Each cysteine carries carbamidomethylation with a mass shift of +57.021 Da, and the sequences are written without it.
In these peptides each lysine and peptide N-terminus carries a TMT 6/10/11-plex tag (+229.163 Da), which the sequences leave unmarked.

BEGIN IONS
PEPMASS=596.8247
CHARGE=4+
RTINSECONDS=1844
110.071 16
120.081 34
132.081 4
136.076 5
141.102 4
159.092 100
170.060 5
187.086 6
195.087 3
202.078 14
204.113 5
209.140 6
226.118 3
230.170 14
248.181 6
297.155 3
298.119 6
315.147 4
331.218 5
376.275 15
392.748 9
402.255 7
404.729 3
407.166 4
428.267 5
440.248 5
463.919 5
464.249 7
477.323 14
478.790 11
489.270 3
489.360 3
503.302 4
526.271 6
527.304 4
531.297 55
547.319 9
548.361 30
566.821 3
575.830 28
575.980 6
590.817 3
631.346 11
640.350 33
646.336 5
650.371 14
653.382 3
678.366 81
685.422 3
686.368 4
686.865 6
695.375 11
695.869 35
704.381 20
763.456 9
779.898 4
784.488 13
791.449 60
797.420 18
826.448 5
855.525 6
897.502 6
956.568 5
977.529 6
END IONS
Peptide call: TAEFLWQERHTAHATK [moderate]
Precursor neutral mass: 2383.270 Da
Peak labels: [(110.071, "imm(H)"), (120.081, "imm(F)"), (159.092, "imm(W)"), (230.170, "intact tag"), (315.147, "int. WQ"), (331.218, "b1"), (376.275, "y1"), (402.255, "b2"), (477.323, "y2"), (489.270, "y7-17(2+)"), (503.302, "a3"), (531.297, "b3"), (548.361, "y3"), (575.830, "y8(2+)"), (631.346, "y9-18(2+)"), (640.350, "y9(2+)"), (650.371, "a4"), (678.366, "b4"), (685.422, "y4"), (686.865, "b9-18(2+)"), (695.375, "y10-18(2+)"), (695.869, "b9(2+)"), (704.381, "y10(2+)"), (763.456, "a5"), (791.449, "b5"), (797.420, "y11(2+)"), (977.529, "b6")]

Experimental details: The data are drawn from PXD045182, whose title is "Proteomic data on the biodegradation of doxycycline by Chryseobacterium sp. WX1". The material is from Chryseobacterium sp. P567. Cleaved with trypsin. Fragmentation by HCD; spectra measured on Orbitrap Exploris 480.